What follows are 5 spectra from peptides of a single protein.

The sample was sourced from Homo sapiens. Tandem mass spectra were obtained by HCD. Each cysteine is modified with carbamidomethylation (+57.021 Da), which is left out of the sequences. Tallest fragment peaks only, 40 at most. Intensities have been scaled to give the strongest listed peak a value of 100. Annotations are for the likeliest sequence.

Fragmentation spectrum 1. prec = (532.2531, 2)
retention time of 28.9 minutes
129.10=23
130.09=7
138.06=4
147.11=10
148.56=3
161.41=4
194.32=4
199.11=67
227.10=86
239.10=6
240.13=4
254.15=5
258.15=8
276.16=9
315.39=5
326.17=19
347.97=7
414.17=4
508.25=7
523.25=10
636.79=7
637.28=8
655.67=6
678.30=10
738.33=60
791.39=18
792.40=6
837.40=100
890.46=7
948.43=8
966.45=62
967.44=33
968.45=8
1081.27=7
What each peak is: 147.11 y1+ +K, 276.16 y2+ +E, 508.25 y4+ +TM, 637.28 y5+ +E, 738.33 y6+ +T, 837.40 y7+ +V, 966.45 y8+ +E, 227.10 b2+ +PE, 326.17 b3+ +V, 129.10 y1-H2O+, 130.09 y1-NH3+, 258.15 y2-H2O+, 948.43 y8-H2O+, 199.11 a2+, 523.25 precursor-H2O++
First choice: PEVTETMEK
Match probability: 0.99

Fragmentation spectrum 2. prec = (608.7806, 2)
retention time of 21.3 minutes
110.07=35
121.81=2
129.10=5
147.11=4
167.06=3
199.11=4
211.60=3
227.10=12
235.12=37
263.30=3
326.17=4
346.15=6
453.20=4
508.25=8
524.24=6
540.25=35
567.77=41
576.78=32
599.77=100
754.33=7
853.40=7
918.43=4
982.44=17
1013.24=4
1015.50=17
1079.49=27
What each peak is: 147.11 y1+ +K, 524.24 y4+ +TM(ox)E, 754.33 y6+ +TE, 853.40 y7+ +V, 982.44 y8+ +E, 1079.49 y9+ +P, 540.25 y9++, 235.12 b2+ +HP, 129.10 y1-H2O+, 1015.50 y9-CH4SO+, 508.25 y9-CH4SO++, 346.15 b3-H2O+, 576.78 precursor-CH4SO++, 599.77 precursor-H2O++, 199.11 int PE-CO, 227.10 int PE, 326.17 int PEV, 110.07 immonium H
First choice: HPEVTETM(ox)EK
Match probability: 0.99

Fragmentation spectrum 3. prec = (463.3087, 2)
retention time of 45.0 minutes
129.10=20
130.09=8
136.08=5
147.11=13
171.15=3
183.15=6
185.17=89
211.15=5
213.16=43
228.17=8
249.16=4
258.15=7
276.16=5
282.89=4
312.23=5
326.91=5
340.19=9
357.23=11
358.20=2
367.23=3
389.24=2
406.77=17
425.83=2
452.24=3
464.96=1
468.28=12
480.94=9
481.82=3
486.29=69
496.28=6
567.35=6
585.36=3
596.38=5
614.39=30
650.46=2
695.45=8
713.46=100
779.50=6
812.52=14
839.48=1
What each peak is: 147.11 y1+ +K, 276.16 y2+ +E, 389.24 y3+ +L, 486.29 y4+ +P, 614.39 y5+ +K, 713.46 y6+ +V, 357.23 y6++, 812.52 y7+ +V, 406.77 y7++, 213.16 b2+ +LV, 312.23 b3+ +V, 650.46 b6+ +KPL, 779.50 b7+ +E, 129.10 y1-H2O+, 130.09 y1-NH3+, 258.15 y2-H2O+, 468.28 y4-H2O+, 596.38 y5-H2O+, 695.45 y6-H2O+, 185.17 a2+, 183.15 int PL-CO, 211.15 int PL, 228.17 int VK, 340.19 int PLE
First choice: LVVKPLEK
Match probability: 0.99

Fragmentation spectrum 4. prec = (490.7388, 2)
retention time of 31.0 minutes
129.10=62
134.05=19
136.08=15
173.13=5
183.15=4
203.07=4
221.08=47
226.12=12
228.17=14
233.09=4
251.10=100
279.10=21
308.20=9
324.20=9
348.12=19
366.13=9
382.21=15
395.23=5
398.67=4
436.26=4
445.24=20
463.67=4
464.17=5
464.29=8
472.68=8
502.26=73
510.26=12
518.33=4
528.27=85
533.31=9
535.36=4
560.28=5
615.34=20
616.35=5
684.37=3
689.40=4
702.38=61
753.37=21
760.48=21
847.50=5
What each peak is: 445.24 y4+, 502.26 y5+ +G, 615.34 y6+ +I, 702.38 y7+ +S, 279.10 b2+ +DY, 366.13 b3+ +S, 129.10 y1-H2O+, 684.37 y7-H2O+, 348.12 b3-H2O+, 251.10 a2+, 382.21 int IGPN, 136.08 immonium Y
First choice: DYSIGPNSK
Match probability: 0.99

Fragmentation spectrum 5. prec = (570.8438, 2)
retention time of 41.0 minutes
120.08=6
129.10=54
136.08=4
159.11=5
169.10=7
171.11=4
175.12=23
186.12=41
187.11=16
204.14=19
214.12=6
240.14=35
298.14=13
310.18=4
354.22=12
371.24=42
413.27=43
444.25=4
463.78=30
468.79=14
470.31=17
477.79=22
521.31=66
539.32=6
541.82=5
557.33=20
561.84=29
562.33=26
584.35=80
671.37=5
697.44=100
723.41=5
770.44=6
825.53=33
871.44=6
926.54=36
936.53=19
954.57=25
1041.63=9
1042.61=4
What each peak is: 175.12 y1+ +R, 371.24 y3+ +PV, 470.31 y4+ +V, 584.35 y5+ +N, 697.44 y6+ +L, 825.53 y7+ +K, 413.27 y7++, 954.57 y8+ +E, 477.79 y8++, 521.31 y9++ +S, 187.11 b2+ +VS, 444.25 b4+ +EK, 557.33 b5+ +L, 671.37 b6+ +N, 770.44 b7+ +V, 354.22 y3-NH3+, 468.79 y8-H2O++, 169.10 b2-H2O+, 298.14 b3-H2O+, 539.32 b5-H2O+, 159.11 a2+, 561.84 precursor-H2O++, 562.33 precursor-NH3++, 186.12 int NV-CO, 214.12 int NV
First choice: VSEKLNVPVR
Match probability: 0.99

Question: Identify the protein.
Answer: Ubiquitin-like protein 4A (UBL4A, P11441).

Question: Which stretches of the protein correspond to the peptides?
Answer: VSEKLNVPVR (30-39), DYSIGPNSK (58-66), LVVKPLEK (69-76), HPEVTETMEK (144-153), PEVTETMEK (145-153).

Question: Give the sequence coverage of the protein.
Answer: They account for 37 of the protein's 157 residues (24%).